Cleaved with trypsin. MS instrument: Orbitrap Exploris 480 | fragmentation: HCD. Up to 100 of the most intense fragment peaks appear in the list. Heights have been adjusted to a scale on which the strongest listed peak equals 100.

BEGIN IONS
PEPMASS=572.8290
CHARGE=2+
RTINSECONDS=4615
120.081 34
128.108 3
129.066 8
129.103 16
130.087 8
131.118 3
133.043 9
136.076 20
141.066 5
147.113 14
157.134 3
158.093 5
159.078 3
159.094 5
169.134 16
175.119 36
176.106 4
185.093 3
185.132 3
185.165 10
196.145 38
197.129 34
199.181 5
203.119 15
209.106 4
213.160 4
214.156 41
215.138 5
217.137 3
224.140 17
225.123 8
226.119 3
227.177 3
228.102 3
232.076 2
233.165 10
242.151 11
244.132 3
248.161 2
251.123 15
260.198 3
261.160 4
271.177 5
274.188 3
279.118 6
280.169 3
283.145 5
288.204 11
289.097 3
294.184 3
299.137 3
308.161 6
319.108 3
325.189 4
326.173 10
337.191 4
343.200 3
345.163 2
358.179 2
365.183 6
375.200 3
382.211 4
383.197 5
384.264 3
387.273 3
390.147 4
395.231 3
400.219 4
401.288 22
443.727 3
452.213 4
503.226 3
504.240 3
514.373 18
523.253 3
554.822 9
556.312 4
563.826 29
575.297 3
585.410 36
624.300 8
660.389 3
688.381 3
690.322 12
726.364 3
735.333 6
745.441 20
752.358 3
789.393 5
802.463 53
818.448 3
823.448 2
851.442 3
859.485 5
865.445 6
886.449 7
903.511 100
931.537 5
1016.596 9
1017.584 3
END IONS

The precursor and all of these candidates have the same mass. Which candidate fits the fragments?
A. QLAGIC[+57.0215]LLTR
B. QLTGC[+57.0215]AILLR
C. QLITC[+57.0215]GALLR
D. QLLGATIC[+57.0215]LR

Answer: B, QLTGC[+57.0215]AILLR.

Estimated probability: 99%
What each peak is:
903.511 y8
802.463 y7
214.156 a2
585.410 y5
175.119 y1
197.129 internal-LT-H2O
563.826 prec-H2O++
401.288 y3
745.441 y6
514.373 y4
224.140 b2-H2O
242.151 b2
288.204 y2
326.173 b3-NH3
1016.596 y9
133.043 Imm-C(cam)
225.123 b2-NH3
271.177 y2-NH3
215.138 internal-LT
199.181 internal-IL-CO
383.197 b4-NH3
158.093 y1-NH3
141.066 internal-TG-H2O
390.147 internal-TGC[+57.0215]A
382.211 b4-H2O
400.219 b4
325.189 b3-H2O
159.078 internal-TG
227.177 internal-IL
289.097 internal-GC[+57.0215]A
384.264 y3-NH3
726.364 b7-H2O
319.108 internal-TGC[+57.0215]
343.200 b3
345.163 internal-C[+57.0215]AI
232.076 internal-C[+57.0215]A